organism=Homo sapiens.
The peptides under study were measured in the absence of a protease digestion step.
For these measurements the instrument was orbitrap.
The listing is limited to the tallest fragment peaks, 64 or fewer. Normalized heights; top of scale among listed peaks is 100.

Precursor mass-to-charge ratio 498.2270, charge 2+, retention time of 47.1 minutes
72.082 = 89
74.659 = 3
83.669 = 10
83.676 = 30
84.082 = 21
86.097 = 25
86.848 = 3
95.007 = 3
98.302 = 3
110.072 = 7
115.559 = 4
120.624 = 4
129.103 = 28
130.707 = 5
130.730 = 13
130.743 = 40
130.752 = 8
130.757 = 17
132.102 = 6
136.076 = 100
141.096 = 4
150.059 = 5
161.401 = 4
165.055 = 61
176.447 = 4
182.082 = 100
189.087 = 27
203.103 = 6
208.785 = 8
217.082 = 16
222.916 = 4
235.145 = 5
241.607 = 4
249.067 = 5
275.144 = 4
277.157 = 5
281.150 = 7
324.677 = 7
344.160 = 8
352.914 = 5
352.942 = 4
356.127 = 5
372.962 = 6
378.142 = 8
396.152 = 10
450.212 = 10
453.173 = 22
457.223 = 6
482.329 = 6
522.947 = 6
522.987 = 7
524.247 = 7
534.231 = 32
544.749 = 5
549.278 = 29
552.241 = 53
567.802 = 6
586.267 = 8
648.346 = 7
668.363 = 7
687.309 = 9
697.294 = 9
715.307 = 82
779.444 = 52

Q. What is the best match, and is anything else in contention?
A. EEHGVYVY (confidence 99%)

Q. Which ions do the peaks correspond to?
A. y1 = 182.08, y2 = 281.15, b3 = 396.15, b4 = 453.17, b5 = 552.24, b6 = 715.31, b3-H2O = 378.14, b5-H2O = 534.23, b6-H2O = 697.29, a5 = 524.25, a6 = 687.31, internal HGVY = 457.22, imm. V = 72.08, imm. H = 110.07, imm. Y = 136.08